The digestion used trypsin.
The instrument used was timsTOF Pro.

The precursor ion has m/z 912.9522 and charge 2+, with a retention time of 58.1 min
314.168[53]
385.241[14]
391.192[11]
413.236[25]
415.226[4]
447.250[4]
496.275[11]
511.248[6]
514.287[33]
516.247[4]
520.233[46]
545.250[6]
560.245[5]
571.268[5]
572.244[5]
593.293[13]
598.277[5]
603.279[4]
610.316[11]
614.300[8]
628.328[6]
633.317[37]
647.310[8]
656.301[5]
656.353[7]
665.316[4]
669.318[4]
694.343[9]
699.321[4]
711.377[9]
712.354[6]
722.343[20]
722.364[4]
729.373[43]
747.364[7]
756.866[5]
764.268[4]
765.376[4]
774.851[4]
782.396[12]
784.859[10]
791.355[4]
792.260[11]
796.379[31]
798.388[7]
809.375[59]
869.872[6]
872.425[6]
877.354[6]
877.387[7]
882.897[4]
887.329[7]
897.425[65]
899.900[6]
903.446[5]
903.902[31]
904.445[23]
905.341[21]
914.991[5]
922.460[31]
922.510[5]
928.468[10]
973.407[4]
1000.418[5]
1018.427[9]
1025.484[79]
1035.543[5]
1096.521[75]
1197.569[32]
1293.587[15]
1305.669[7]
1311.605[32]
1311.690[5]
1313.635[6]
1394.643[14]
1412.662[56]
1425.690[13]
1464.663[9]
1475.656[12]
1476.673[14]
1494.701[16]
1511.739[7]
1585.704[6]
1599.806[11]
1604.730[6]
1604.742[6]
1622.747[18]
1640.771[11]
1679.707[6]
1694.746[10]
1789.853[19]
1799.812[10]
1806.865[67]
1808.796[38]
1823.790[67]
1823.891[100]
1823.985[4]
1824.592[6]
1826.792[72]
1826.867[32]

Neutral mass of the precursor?
That works out to 1823.890 Da: (m/z − 1.00728) × 2.

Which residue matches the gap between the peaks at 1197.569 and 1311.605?
The separation is 114.036, consistent with asparagine (N) at residue mass 114.043.

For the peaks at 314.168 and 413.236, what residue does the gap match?
Delta = 99.068; match: valine (V) (residue mass 99.068).

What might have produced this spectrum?
ALEVTNTAQTYIEESR, 99%

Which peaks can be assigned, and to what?
y3 at 391.19 | y4 at 520.23 | y5 at 633.32 | y6 at 796.38 | y7 at 897.43 | y8 at 1025.48 | y9 at 1096.52 | y10 at 1197.57 | y11 at 1311.61 | y11²⁺ at 656.30 | y12 at 1412.66 | y13 at 1511.74 | y14 at 1640.77 | b3 at 314.17 | b4 at 413.24 | b5 at 514.29 | b6 at 628.33 | b7 at 729.37 | b9 at 928.47 | b12 at 1305.67 | y11-H2O at 1293.59 | y11-H2O²⁺ at 647.31 | y12-H2O at 1394.64 | y13-NH3 at 1494.70 | y13-H2O²⁺ at 747.36 | y14-H2O at 1622.75 | b5-H2O at 496.28 | b6-H2O at 610.32 | b7-NH3 at 712.35 | b8-H2O at 782.40 | a4 at 385.24 | precursor-NH3²⁺ at 904.45